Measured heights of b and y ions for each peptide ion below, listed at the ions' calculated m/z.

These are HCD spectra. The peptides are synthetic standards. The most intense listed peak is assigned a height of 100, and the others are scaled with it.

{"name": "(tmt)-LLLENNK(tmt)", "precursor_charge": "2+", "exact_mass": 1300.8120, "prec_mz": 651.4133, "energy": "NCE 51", "ms2": [[343.2543, 100, "b1"], [376.2757, 16, "y1"], [456.3383, 43, "b2"], [490.3187, 7, "y2"], [569.4224, 10, "b3"], [604.3616, 5, "y3"], [698.4650, 4, "b4"], [733.4042, 3, "y4"], [812.5079, 1, "b5"]]}

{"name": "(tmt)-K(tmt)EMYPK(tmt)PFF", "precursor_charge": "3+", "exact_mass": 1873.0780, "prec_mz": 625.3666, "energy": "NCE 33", "ms2": [[166.0863, 4, "y1"], [294.2177, 16, "b1++"], [313.1547, 16, "y2"], [358.7390, 78, "b2++"], [410.2074, 39, "y3"], [424.2592, 91, "b3++"], [432.7627, 8, "y5++"], [505.7909, 100, "b4++"], [514.2944, 3, "y6++"], [554.3173, 9, "b5++"], [587.4281, 4, "b1"], [716.4707, 7, "b2"], [732.9462, 39, "b6++"], [767.4653, 11, "y4"], [847.5112, 10, "b3"], [864.5181, 51, "y5"], [1010.5745, 16, "b4"], [1027.5814, 7, "y6"], [1158.6219, 4, "y7"], [1287.6646, 2, "y8"]]}

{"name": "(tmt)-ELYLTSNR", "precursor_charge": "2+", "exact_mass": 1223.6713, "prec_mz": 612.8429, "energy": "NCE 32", "ms2": [[175.1190, 80, "y1"], [289.1619, 9, "y2"], [359.2128, 83, "b1"], [376.1939, 11, "y3"], [377.1981, 2, "y6++"], [472.2969, 58, "b2"], [477.2416, 19, "y4"], [590.3256, 27, "y5"], [635.3602, 100, "b3"], [748.4443, 78, "b4"], [753.3890, 40, "y6"], [849.4919, 41, "b5"], [866.4730, 62, "y7"], [936.5240, 18, "b6"], [1050.5669, 25, "b7"]]}

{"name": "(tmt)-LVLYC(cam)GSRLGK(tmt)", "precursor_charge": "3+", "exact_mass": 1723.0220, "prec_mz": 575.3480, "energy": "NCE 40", "ms2": [[343.2543, 67, "b1"], [351.7448, 5, "y4++"], [376.2757, 45, "y1"], [423.7716, 6, "y6++"], [433.2972, 77, "y2"], [442.3227, 85, "b2"], [503.7869, 8, "y7++"], [546.3813, 62, "y3"], [555.4067, 100, "b3"], [585.3185, 14, "y8++"], [589.8313, 15, "b8++"], [641.8606, 40, "y9++"], [691.3948, 49, "y10++"], [718.4701, 36, "b4"], [878.5007, 7, "b5"], [935.5222, 6, "b6"], [1006.5665, 17, "y7"], [1022.5542, 12, "b7"], [1169.6299, 21, "y8"], [1282.7139, 18, "y9"]]}

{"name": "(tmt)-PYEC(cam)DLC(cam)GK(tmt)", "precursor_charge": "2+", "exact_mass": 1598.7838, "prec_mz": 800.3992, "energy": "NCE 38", "ms2": [[327.2230, 6, "b1"], [376.2757, 52, "y1"], [433.2972, 73, "y2"], [490.2863, 41, "b2"], [593.3278, 59, "y3"], [619.3289, 48, "b3"], [706.4119, 80, "y4"], [779.3596, 13, "b4"], [821.4388, 22, "y5"], [894.3865, 100, "b5"], [981.4695, 32, "y6"], [1007.4705, 15, "b6"], [1110.5121, 13, "y7"], [1167.5012, 10, "b7"], [1224.5227, 5, "b8"], [1273.5754, 9, "y8"]]}

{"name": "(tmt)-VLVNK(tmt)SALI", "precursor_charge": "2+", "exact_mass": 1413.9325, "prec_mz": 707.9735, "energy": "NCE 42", "ms2": [[245.1860, 2, "y2"], [329.2386, 100, "b1"], [442.3227, 82, "b2"], [506.8496, 22, "b5++"], [541.3911, 42, "b3"], [550.3656, 45, "b6++"], [585.8842, 38, "b7++"], [642.4262, 12, "b8++"], [655.4340, 24, "b4"], [760.5130, 13, "y5"], [874.5559, 24, "y6"], [973.6243, 21, "y7"], [1086.7084, 19, "y8"], [1099.7240, 4, "b6"]]}

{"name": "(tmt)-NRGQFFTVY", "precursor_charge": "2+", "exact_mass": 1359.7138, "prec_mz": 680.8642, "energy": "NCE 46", "ms2": [[182.0812, 63, "y1"], [281.1496, 20, "y2"], [343.2008, 60, "b4++"], [344.2131, 34, "b1"], [416.7350, 60, "b5++"], [490.2692, 31, "b6++"], [500.3142, 29, "b2"], [557.3357, 100, "b3"], [685.3943, 66, "b4"], [832.4627, 46, "b5"], [979.5311, 26, "b6"]]}

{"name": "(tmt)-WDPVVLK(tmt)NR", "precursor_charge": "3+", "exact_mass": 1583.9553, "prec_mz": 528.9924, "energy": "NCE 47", "ms2": [[175.1190, 33, "y1"], [289.1619, 5, "y2"], [380.2556, 3, "y4++"], [416.2495, 17, "b1"], [429.7898, 4, "y5++"], [527.8503, 43, "y7++"], [531.2765, 100, "b2"], [628.3292, 15, "b3"], [646.4198, 4, "y3"], [727.3976, 15, "b4"], [759.5038, 7, "y4"], [826.4661, 4, "b5"], [858.5723, 10, "y5"], [957.6407, 3, "y6"], [1054.6935, 11, "y7"]]}

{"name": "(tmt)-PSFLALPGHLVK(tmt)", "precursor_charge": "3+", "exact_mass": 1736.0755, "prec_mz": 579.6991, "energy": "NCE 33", "ms2": [[363.2472, 44, "y4++"], [376.2757, 51, "y1"], [391.7579, 7, "y5++"], [440.2843, 100, "y6++"], [475.3441, 86, "y2"], [496.8264, 8, "y7++"], [561.3234, 46, "b3"], [575.3345, 50, "b9++"], [588.4282, 71, "y3"], [631.8766, 21, "b10++"], [674.4075, 19, "b4"], [681.4108, 5, "b11++"], [725.4871, 8, "y4"], [745.4446, 77, "b5"], [782.5086, 15, "y5"], [858.5287, 79, "b6"], [879.5613, 31, "y6"], [1012.6029, 19, "b8"]]}

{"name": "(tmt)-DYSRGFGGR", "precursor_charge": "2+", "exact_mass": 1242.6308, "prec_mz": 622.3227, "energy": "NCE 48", "ms2": [[175.1190, 69, "y1"], [232.1404, 11, "y2"], [289.1619, 16, "y3"], [345.1971, 100, "b1"], [368.6961, 5, "y7++"], [376.2004, 10, "b4++"], [436.2303, 13, "y4"], [450.2278, 29, "y8++"], [493.2518, 56, "y5"], [506.7561, 5, "b7++"], [508.2605, 34, "b2"], [535.2668, 8, "b8++"], [595.2925, 25, "b3"], [899.4482, 4, "y8"]]}

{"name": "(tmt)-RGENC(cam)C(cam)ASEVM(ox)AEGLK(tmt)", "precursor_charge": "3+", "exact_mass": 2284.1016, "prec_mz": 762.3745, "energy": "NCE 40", "ms2": [[286.6713, 3, "b3++"], [343.6928, 6, "b4++"], [376.2757, 59, "y1"], [386.2713, 5, "b1"], [423.7081, 8, "b5++"], [443.2928, 1, "b2"], [489.3598, 15, "y2"], [503.7234, 32, "b6++"], [539.2420, 27, "b7++"], [546.3813, 73, "y3"], [572.3354, 6, "b3"], [582.7580, 42, "b8++"], [647.2793, 100, "b9++"], [675.4238, 37, "y4"], [686.3783, 5, "b4"], [696.8135, 22, "b10++"], [746.4610, 44, "y5"], [770.3312, 8, "b11++"], [805.8498, 2, "b12++"], [846.4089, 3, "b5"], [893.4964, 5, "y6"], [1006.4396, 4, "b6"], [1077.4767, 7, "b7"], [1164.5088, 8, "b8"], [1293.5514, 31, "b9"], [1392.6198, 3, "b10"]]}

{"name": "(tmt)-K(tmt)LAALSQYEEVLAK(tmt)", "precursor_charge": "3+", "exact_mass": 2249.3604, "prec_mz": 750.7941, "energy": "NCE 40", "ms2": [[294.2177, 9, "b1++"], [350.7597, 16, "b2++"], [376.2757, 65, "y1"], [386.2783, 59, "b3++"], [421.7968, 84, "b4++"], [447.3128, 100, "y2"], [478.3389, 62, "b5++"], [521.8549, 55, "b6++"], [560.3969, 89, "y3"], [585.8842, 81, "b7++"], [587.4281, 23, "b1"], [659.4653, 38, "y4"], [667.4158, 29, "b8++"], [700.5121, 13, "b2"], [731.9371, 48, "b9++"], [771.5493, 25, "b3"], [788.5079, 29, "y5"], [796.4584, 35, "b10++"], [842.5864, 35, "b4"], [845.9926, 3, "b11++"], [917.5505, 26, "y6"], [955.6705, 24, "b5"], [1042.7025, 21, "b6"], [1080.6139, 16, "y7"], [1170.7611, 13, "b7"], [1208.6724, 2, "y8"], [1295.7045, 5, "y9"], [1333.8243, 3, "b8"], [1408.7885, 1, "y10"], [1462.8669, 2, "b9"], [1591.9095, 2, "b10"]]}